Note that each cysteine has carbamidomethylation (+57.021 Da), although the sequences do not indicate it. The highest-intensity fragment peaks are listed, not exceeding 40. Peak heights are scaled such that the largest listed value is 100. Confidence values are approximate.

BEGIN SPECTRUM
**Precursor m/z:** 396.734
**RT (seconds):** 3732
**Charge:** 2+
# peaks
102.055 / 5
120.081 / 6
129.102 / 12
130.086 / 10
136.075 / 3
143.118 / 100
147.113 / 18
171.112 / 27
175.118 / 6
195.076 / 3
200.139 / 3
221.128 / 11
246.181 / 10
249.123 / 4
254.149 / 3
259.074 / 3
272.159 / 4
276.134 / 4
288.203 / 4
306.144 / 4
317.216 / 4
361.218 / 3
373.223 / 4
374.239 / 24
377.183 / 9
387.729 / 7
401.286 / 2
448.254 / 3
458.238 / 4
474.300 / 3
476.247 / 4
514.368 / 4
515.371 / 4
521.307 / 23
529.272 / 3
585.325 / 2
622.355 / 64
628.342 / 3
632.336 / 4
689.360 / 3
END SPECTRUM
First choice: GLTFGAVK (near certain, 99%)
Elemental formula: C37H61N9O10
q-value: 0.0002
Measured neutral mass: 791.453 Da
Residues whose order the peaks leave open: G1-L2
Peak annotations: 120.081 = imm F, 129.102 = y1-H2O, 130.086 = y1-NH3, 143.118 = a2, 147.113 = y1, 171.112 = b2, 221.128 = int. TF-CO, 246.181 = y2, 249.123 = int. TF, 254.149 = b3-H2O, 272.159 = b3, 276.134 = int. FGA, 306.144 = int. TFG, 317.216 = y3, 374.239 = y4, 377.183 = int. TFGA, 387.729 = precursor-H2O++, 448.254 = a5, 458.238 = b5-H2O, 476.247 = b5, 521.307 = y5, 529.272 = b6-H2O, 622.355 = y6, 628.342 = b7-H2O

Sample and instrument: The proteins underwent trypsin digestion. Run on Orbitrap Exploris 480, fragmented with HCD.